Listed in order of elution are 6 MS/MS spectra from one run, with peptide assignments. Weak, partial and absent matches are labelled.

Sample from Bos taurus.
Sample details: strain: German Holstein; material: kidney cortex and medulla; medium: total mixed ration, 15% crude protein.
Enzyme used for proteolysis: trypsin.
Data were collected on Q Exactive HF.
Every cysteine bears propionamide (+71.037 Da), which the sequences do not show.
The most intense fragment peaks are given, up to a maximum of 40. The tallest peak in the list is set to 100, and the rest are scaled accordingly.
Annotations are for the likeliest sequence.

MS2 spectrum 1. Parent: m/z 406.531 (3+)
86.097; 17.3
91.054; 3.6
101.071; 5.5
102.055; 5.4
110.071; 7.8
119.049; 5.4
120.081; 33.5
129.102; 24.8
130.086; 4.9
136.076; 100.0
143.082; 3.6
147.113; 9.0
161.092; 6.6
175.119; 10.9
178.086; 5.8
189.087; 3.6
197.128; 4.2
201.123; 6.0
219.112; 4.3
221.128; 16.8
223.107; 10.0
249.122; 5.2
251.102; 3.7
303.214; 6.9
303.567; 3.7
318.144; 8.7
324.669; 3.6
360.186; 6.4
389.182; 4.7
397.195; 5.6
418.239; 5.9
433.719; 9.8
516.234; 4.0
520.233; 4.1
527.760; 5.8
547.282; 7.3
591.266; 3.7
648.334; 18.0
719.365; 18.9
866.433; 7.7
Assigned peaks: 102.055: imm(E), 120.081: imm(F), 129.102: y1-18, 130.086: y1-17, 136.076: imm(Y), 147.113: y1, 161.092: int ST-28, 189.087: int ST, 219.112: int FA, 221.128: int TF-28, 223.107: a2, 249.122: int TF, 251.102: b2, 303.214: y2, 324.669: y5^2, 360.186: y6^2, 418.239: y3, 433.719: y7^2, 527.760: y9^2, 547.282: y4, 648.334: y5, 719.365: y6, 866.433: y7
Sequences that fit:
  YSTFATEDRK | very high, 99%
Modified residues: none; Monoisotopic mass: 1216.5724 Da; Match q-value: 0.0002

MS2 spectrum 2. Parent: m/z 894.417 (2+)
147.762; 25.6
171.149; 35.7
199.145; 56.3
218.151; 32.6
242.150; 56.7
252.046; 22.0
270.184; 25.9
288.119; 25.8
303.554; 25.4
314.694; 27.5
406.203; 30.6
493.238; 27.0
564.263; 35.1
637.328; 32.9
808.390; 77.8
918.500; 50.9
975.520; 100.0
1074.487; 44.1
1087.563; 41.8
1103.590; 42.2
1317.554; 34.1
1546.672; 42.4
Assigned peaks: none
Sequences that fit: no reliable match

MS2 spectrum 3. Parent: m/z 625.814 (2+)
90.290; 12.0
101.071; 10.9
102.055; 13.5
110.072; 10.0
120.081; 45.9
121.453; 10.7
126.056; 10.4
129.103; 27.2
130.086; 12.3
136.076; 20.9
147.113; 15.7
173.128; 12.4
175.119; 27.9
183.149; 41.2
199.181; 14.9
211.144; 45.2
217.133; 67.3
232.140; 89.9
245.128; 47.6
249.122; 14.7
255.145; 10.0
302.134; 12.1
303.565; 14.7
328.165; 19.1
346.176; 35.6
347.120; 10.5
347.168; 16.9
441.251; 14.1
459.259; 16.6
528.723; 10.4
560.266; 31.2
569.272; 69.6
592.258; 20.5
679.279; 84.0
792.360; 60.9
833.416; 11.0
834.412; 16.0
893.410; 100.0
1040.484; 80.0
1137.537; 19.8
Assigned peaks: 120.081: imm(F), 175.119: y1, 183.149: a2, 211.144: b2, 217.133: int PF-28, 232.140: y2, 245.128: int PF, 249.122: int FT, 328.165: int PFT-18, 346.176: int PFT, 347.168: y3, 441.251: b4-18, 459.259: b4, 560.266: y10-18^2, 569.272: y10^2, 679.279: y6, 792.360: y7, 893.410: y8, 1040.484: y9, 1137.537: y10
Sequences that fit:
  IPFTLSMNN[+0.9840]GR | very high, 98%
Modified residues: deamidation on N9; Monoisotopic mass: 1249.6125 Da; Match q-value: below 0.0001

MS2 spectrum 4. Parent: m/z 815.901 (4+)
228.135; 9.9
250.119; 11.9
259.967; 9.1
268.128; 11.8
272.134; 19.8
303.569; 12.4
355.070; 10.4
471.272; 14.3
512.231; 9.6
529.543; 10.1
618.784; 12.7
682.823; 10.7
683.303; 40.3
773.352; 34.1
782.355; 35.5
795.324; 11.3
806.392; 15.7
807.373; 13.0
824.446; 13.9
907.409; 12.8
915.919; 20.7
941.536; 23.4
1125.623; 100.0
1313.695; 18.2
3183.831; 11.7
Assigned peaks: 272.134: b2, 471.272: y9^2, 512.231: b9^2, 618.784: b12^2, 683.303: b13^2, 773.352: b15-18^2, 782.355: b15^2, 795.324: b7, 806.392: b24^3, 915.919: b18-18^2, 941.536: y9, 1125.623: y11, 1313.695: y13
Sequences that fit:
  RDPSSHDIN[+0.9840]GGVEPTPSTVSTPSPSADLLGLR | high, 85%
Modified residues: deamidation on N9; Monoisotopic mass: 3259.5957 Da; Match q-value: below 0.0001

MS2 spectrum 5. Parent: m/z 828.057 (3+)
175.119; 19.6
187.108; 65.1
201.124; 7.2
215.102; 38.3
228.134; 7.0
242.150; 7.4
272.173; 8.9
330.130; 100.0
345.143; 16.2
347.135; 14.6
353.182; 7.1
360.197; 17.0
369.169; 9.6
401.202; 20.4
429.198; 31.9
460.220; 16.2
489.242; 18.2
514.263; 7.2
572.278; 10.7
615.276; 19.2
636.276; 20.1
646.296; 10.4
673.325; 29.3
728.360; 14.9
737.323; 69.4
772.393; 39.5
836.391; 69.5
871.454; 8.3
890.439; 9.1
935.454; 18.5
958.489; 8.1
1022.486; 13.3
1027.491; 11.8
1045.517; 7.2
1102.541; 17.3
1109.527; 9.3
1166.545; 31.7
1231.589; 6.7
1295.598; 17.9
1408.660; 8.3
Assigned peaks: 175.119: y1, 187.108: a2, 201.124: int VT, 215.102: b2, 242.150: int QL, 330.130: b3, 347.135: int W[+31.9898]Q, 360.197: y3, 369.169: y6^2, 401.202: a4, 429.198: b4, 460.220: int LW[+31.9898]Q, 489.242: y4, 514.263: int DVWL, 572.278: y5-64, 615.276: b5, 636.276: y5, 646.296: int WLW[+31.9898]Q, 673.325: y6-64, 728.360: b6, 737.323: y6, 772.393: y7-64, 836.391: y7, 935.454: y8, 958.489: y9-64, 1022.486: y9, 1027.491: y17^2, 1102.541: y11-64, 1109.527: y10, 1166.545: y11, 1231.589: y12-64, 1295.598: y12, 1408.660: y13
Sequences that fit:
  DVDVWLW[+31.9898]QLEGSSVVTM[+15.9949]EGQR | high, 85%
Modified residues: dioxidation on W7 and oxidation on M17; Monoisotopic mass: 2481.1482 Da; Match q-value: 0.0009

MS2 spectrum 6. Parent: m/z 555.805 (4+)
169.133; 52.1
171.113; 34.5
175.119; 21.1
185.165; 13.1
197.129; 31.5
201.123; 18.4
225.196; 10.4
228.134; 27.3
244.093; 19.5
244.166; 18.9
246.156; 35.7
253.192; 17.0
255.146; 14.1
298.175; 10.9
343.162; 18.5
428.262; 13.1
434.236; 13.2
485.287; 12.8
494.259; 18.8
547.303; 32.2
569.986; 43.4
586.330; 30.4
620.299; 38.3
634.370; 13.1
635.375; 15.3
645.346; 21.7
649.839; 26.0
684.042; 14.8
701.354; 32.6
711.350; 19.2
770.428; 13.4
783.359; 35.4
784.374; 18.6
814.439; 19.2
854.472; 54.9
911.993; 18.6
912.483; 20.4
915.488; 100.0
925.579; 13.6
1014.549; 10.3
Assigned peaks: none
Sequences that fit: not identified